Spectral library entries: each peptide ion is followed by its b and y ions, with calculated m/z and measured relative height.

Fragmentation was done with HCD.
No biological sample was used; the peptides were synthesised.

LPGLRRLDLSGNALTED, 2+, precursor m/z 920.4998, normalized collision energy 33
134.045 5% y1,
211.144 7% b2,
263.087 7% y2,
364.135 13% y3,
461.285 42% b8²⁺,
589.854 7% b11²⁺,
646.875 20% b12²⁺,
682.394 29% b13²⁺,
738.936 31% b14²⁺,
789.460 13% b15²⁺,
815.431 30% y15²⁺,
853.981 100% b16²⁺,
863.958 22% y16²⁺,
919.437 16% y9,
921.563 53% b8

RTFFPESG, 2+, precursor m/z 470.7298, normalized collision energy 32
163.071 41% y2,
258.156 1% b2,
325.176 1% b5²⁺,
389.167 7% y4,
405.224 19% b3,
552.293 100% b4,
649.346 2% b5,
778.388 49% b6

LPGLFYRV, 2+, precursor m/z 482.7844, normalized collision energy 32
118.086 3% y1,
211.144 6% b2,
268.166 14% b3,
381.250 1% b4,
426.242 99% y7²⁺,
437.251 11% y3,
584.319 36% y4,
697.403 22% y5,
754.425 100% y6,
847.482 2% b7,
851.477 40% y7

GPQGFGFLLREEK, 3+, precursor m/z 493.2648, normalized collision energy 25
147.113 3% y1,
155.081 17% b2,
276.155 6% y2,
283.140 5% b3,
340.162 2% b4,
394.237 2% y6²⁺,
467.771 2% y7²⁺,
496.282 15% y8²⁺,
561.299 2% y4,
569.816 13% y9²⁺,
598.327 100% y10²⁺,
601.819 2% b11²⁺,
662.356 49% y11²⁺,
674.383 3% y5,
710.883 1% y12²⁺,
787.467 3% y6,
991.557 2% y8

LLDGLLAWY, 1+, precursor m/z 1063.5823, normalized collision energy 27
227.175 11% b2,
342.202 10% b3,
368.160 25% y2,
399.224 100% b4,
439.198 3% y3,
512.308 84% b5,
552.282 7% y4,
625.392 30% b6,
696.429 52% b7,
882.508 36% b8

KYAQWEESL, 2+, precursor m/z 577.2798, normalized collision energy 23
132.102 47% y1,
219.134 90% y2,
292.166 6% b2,
339.174 2% b5²⁺,
348.177 13% y3,
363.203 11% b3,
403.695 6% b6²⁺,
468.217 10% b7²⁺,
477.219 10% y4,
491.261 22% b4,
511.733 19% b8²⁺,
663.298 19% y5,
677.341 29% b5,
791.357 6% y6,
806.383 40% b6,
862.394 2% y7,
935.426 100% b7,
1022.458 61% b8

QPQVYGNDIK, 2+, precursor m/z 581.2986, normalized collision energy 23
147.113 12% y1,
260.197 25% y2,
354.177 2% b3,
355.179 3% y6²⁺,
375.224 3% y3,
468.743 13% y8²⁺,
489.267 2% y4,
517.269 7% y9²⁺,
546.288 77% y5,
709.352 100% y6,
808.420 20% y7,
902.400 5% b8,
936.479 13% y8,
1015.484 2% b9

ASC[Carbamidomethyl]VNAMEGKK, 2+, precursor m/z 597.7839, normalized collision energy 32
147.113 14% y1,
159.076 14% b2,
275.208 5% y2,
319.107 23% b3,
332.229 21% y3,
418.175 4% b4,
438.734 2% y8²⁺,
461.272 13% y4,
518.749 47% y9²⁺,
532.218 4% b5,
562.265 36% y10²⁺,
592.312 18% y5,
603.255 5% b6,
663.349 26% y6,
777.392 100% y7,
876.461 55% y8,
1036.491 30% y9,
1048.455 2% b10,
1123.523 4% y10

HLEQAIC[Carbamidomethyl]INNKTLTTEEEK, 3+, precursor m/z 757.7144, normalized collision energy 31
147.113 41% y1,
251.150 100% b2,
276.155 29% y2,
380.193 15% b3,
405.198 17% y3,
426.705 7% b7²⁺,
508.251 14% b4,
534.241 12% y4,
579.289 47% b5,
596.806 7% y10²⁺,
597.290 6% b10²⁺,
635.288 22% y5,
653.828 7% y11²⁺,
692.373 66% b6,
711.862 18% b12²⁺,
736.336 50% y6,
768.404 8% b13²⁺,
790.385 19% y13²⁺,
846.927 11% y14²⁺,
849.420 31% y7,
852.403 47% b7,
882.446 16% y15²⁺,
946.475 22% y16²⁺,
950.468 80% y8,
965.487 22% b8,
998.494 14% b17²⁺,
1010.996 69% y17²⁺,
1063.015 10% b18²⁺,
1067.538 32% y18²⁺,
1078.563 18% y9,
1079.530 17% b9,
1192.606 14% y10,
1193.573 15% b10,
1306.649 19% y11,
1579.763 14% y13

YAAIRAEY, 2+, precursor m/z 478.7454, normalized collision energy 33
182.081 7% y1,
235.108 25% b2,
306.145 5% b3,
538.262 10% y4,
575.330 2% b5,
651.346 19% y5,
722.383 100% y6,
775.410 5% b7,
793.420 60% y7

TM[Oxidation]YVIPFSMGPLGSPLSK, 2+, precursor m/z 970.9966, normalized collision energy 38
147.113 5% y1,
234.145 12% y2,
249.090 100% b2,
347.229 1% y3,
412.154 85% b3,
444.282 39% y4,
511.222 25% b4,
531.314 10% y5,
588.335 12% y6,
798.472 16% y8,
855.493 20% y9,
986.534 6% y10,
1073.566 9% y11,
1220.634 3% y12,
1317.687 22% y13,
1430.771 1% y14

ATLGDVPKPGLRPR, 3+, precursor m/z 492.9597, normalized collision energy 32
173.092 13% b2,
175.119 2% y1,
272.172 2% y2,
348.219 8% y6²⁺,
412.267 3% y7²⁺,
460.793 64% y8²⁺,
510.327 69% y9²⁺,
567.841 17% y10²⁺,
596.352 100% y11²⁺,
652.893 65% y12²⁺,
695.431 13% y6,
703.417 4% y13²⁺,
823.526 1% y7,
920.579 4% y8

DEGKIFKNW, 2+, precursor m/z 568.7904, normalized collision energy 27
205.097 50% y1,
245.077 47% b2,
319.140 62% y2,
409.724 13% b7²⁺,
418.245 10% y6²⁺,
430.193 31% b4,
446.756 100% y7²⁺,
466.745 55% b8²⁺,
511.277 62% y8²⁺,
543.277 64% b5,
594.303 64% y4,
690.346 59% b6,
707.388 60% y5,
818.441 42% b7,
835.482 9% y6,
892.504 39% y7,
932.484 20% b8

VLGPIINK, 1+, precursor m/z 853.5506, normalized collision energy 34
147.113 11% y1,
213.160 8% b2,
261.156 60% y2,
270.181 15% b3,
367.234 23% b4,
374.240 69% y3,
480.318 63% b5,
487.324 4% y4,
584.377 47% y5,
593.402 24% b6,
641.398 100% y6,
707.445 5% b7,
754.482 19% y7